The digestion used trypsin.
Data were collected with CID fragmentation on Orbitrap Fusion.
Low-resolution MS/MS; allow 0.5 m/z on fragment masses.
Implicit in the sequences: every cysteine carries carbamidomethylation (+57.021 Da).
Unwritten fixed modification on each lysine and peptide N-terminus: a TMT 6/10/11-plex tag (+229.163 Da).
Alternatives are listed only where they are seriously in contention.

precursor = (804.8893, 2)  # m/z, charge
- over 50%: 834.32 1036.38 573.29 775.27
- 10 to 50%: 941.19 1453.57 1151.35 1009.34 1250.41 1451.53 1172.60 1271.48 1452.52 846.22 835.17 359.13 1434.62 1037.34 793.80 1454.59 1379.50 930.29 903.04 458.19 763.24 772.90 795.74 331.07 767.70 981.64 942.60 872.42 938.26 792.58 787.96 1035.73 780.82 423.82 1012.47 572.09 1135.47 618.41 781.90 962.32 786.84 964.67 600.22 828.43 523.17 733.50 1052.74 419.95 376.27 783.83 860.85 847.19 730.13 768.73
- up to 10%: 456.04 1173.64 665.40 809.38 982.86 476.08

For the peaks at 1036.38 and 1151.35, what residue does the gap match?
Observed 114.97, residue mass 115.03, matched to aspartate (D).

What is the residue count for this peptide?
Residues: 11.

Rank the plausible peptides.
1. EVDSDAYYVYR, probability 99%

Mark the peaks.
600.22	y4
763.24	y5 +Y
834.32	y6 +A
1036.38	y8 +SD
1151.35	y9 +D
1250.41	y10 +V
359.13	b1 +E
458.19	b2 +V
573.29	b3 +D
775.27	b5 +SD
846.22	b6 +A
1009.34	b7 +Y
1271.48	b9 +YV
1434.62	b10 +Y
331.07	a1
795.74	parent-H2O^2
835.17	y6 13C
847.19	b6 13C
1037.34	y8 13C